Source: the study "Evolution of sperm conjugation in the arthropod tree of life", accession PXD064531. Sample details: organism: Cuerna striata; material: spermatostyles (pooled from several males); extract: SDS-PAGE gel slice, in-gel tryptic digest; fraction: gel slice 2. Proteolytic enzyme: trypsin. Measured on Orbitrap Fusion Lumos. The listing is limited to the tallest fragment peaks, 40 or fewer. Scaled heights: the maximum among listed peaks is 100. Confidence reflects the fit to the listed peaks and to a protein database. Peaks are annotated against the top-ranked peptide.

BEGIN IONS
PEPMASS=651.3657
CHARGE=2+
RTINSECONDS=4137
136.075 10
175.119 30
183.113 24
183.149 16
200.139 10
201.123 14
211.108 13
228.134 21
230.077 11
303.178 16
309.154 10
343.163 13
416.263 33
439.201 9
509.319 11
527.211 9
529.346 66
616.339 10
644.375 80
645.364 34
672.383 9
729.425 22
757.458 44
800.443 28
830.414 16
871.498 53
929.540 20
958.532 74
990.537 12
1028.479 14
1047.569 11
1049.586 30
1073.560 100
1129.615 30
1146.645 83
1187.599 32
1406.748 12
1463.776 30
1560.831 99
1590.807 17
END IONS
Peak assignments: 616.34 y5, 729.43 y6 +L, 929.54 y8 +TV, 800.44 b7
Call: QMITVLNNQIK
P(correct): 90%
Modifications: none
Monoisotopic mass: 1300.7173 Da
Precursor error: -0.4 ppm
Matched intensity: 7%
Backbone bonds with an ion: 4 of 10
Order not shown by the fragments: Q1-I3, T4-V5, N8-K11